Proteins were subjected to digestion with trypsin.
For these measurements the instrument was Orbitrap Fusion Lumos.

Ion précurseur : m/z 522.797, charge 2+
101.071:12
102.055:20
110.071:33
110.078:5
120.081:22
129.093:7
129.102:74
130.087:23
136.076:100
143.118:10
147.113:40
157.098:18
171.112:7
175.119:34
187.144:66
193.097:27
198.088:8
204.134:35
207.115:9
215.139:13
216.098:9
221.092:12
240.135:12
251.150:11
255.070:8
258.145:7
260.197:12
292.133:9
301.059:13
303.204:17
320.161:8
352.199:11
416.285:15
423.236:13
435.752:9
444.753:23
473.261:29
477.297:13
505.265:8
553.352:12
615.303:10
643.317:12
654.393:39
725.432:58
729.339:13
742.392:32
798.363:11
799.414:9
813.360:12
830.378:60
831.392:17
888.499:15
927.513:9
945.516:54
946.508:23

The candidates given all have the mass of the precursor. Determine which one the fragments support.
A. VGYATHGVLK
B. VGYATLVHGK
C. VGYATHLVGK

Option C.

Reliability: 99%
Ion assignments:
  110.071 imm. H
  129.102 a2+
  130.087 y1-NH3+
  136.076 imm. Y
  147.113 y1+
  157.098 b2+
  193.097 GY-CO internal
  204.134 y2+
  221.092 GY internal
  251.150 HL internal
  303.204 y3+
  320.161 b3+
  352.199 THL internal
  416.285 y4+
  423.236 ATHL internal
  435.752 y8-H2O++
  444.753 y8++
  473.261 y9++
  553.352 y5+
  654.393 y6+
  725.432 y7+
  742.392 b7+
  888.499 y8+
  927.513 y9-H2O+
  945.516 y9+